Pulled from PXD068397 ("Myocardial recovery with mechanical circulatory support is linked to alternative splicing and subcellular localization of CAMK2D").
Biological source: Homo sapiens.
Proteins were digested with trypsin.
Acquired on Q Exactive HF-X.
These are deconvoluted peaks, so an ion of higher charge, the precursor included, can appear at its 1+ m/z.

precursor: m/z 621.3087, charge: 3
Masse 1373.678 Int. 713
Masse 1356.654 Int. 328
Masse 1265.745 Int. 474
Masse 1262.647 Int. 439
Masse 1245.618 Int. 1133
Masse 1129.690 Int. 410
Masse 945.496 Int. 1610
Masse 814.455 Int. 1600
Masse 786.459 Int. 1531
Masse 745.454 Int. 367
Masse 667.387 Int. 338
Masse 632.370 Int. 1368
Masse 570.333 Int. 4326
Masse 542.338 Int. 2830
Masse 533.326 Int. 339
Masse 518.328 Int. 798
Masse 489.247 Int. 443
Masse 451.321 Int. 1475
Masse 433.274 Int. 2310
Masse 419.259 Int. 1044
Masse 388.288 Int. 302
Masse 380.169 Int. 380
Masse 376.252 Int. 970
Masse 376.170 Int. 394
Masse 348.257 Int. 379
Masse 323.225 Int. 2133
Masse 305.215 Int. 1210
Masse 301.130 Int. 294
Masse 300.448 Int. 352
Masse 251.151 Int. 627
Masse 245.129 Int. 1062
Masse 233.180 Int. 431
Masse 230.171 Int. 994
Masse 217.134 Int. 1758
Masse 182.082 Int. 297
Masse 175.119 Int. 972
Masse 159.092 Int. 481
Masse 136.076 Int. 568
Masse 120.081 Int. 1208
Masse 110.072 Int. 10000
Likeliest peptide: [+304.2071]-AGHPFMWNQHLGY
Confidence: 0.99
Alternative assignments: none close
Formula: C81[13C]7H121N21[15N]2O20S | Theoretical neutral mass: 1860.9054 Da | Matched intensity: 72% | Bond coverage: 9 of 12 | Precursor neutral mass: 1860.904 Da | Peptide ends: one end was not made by the enzyme | Stretches of unproven order: W7-N8, H10-G12
Fragment ions: 110.07 -> imm H; 570.33 -> b3; 542.34 -> a3; 433.27 -> b2; 945.50 -> b6; 814.46 -> b5; 786.46 -> a5; 305.22 -> tag ion; 120.08 -> imm F; 1245.62 -> b8; 245.13 -> y4 2+; 376.25 -> b1; 1373.68 -> b9; 251.15 -> HL internal; 136.08 -> imm Y; 159.09 -> imm W; 489.25 -> y4; 376.17 -> PFM internal; 380.17 -> NQH internal; 348.26 -> a1; 667.39 -> b4; 1356.65 -> b9-NH3; 182.08 -> y1; 301.13 -> WN internal